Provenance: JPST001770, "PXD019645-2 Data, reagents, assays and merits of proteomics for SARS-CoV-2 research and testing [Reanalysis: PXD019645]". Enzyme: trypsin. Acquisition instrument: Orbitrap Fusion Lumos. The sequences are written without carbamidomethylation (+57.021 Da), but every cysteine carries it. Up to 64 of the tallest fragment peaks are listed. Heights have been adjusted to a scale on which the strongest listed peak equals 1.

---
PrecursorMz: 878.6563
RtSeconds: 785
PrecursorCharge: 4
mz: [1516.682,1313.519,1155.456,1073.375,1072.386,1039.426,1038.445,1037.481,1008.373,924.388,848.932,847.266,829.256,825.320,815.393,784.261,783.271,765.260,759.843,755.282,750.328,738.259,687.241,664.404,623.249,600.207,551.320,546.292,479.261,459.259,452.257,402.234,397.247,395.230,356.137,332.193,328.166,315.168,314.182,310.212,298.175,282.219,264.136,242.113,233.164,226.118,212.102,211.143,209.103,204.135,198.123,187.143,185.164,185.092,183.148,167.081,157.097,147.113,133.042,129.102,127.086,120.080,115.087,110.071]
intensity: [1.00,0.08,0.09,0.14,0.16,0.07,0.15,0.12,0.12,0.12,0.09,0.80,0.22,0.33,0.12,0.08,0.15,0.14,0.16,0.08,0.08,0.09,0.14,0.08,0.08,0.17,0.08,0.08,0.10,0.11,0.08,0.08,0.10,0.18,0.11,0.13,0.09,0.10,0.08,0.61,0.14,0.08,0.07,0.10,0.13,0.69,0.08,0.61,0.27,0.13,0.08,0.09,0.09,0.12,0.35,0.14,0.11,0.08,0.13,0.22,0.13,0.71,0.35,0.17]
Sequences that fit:
1. AHM[Oxidation]EDSCPQFLGPSPLVIPMNHETDVNFQGK (confidence 0.90)
PTMs: oxidation on M3 | Chemical formula: C152H231N41O49S3 | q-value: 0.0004 | Order taken from the database: A1-H2, E4-D5, P8-Q9, F10-V17, P19-H22, E23-N27
Explained peaks: 147.113 = y1 | 204.135 = y2 | 332.193 = y3 | 479.261 = y4 | 1037.481 = y9 | 1516.682 = y13 | 815.393 = y14++ | 209.103 = b2 | 356.137 = b3 | 600.207 = b5 | 687.241 = b6 | 847.266 = b7 | 1072.386 = b9 | 129.102 = y1-H2O | 314.182 = y3-H2O | 315.168 = y3-NH3 | 750.328 = y13-NH3++ | 783.271 = b7-CH4SO | 829.256 = b7-H2O | 1155.456 = b10-CH4SO | 242.113 = int. GPS | 298.175 = int. SPL | 310.212 = int. PLV | 395.230 = int. PSPL | 397.247 = int. SPLV | 110.071 = H immonium | 120.080 = F immonium | 133.042 = C(cam) immonium